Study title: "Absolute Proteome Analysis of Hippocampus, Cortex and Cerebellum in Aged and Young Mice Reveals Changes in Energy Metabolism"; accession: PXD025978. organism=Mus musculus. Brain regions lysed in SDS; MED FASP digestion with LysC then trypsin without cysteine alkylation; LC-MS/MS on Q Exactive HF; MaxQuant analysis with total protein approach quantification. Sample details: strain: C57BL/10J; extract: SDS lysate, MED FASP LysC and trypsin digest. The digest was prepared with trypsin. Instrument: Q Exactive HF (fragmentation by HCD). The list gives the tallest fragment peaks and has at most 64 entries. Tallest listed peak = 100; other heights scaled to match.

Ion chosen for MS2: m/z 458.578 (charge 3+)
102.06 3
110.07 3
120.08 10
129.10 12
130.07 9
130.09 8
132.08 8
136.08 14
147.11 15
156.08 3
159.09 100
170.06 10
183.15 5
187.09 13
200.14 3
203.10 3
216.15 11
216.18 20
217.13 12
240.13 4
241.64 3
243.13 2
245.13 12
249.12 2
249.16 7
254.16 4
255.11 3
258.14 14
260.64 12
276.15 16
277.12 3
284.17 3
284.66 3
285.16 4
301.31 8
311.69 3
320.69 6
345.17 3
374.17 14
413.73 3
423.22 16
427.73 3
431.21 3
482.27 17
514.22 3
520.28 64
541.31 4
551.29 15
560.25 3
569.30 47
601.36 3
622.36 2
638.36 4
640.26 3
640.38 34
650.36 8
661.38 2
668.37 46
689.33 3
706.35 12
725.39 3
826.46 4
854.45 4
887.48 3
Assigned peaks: y1 +K = 147.11 | y2 +E = 276.15 | y3 +F = 423.22 | y4 +P = 520.28 | y4²⁺ = 260.64 | y5 +W = 706.35 | b2 +PR = 254.16 | b4 +ID = 482.27 | b4²⁺ = 241.64 | b5 +S = 569.30 | b5²⁺ = 285.16 | b6 +V = 668.37 | b7 +W = 854.45 | b7²⁺ = 427.73 | y1-H2O = 129.10 | y1-NH3 = 130.09 | y2-H2O = 258.14 | y5-NH3 = 689.33 | y5-NH3²⁺ = 345.17 | b5-H2O = 551.29 | b6-H2O = 650.36 | a5 = 541.31 | a6 = 640.38 | a7 = 826.46 | int. PF-CO = 217.13 | int. PF = 245.13 | int. FE-CO = 249.12 | int. FE = 277.12 | int. PFE = 374.17 | int. WPF = 431.21 | int. WPFE = 560.25 | imm E = 102.06 | imm F = 120.08 | imm W = 159.09
Sequence: PRIDSVWPFEK - 99%
Theoretical neutral mass: 1372.7139 Da
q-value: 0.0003
From protein: Synaptic vesicle membrane protein VAT-1 homolog (Vat1, Q62465)
Protein positions: 369-379
Stretches of unproven order: P1-R2, I3-D4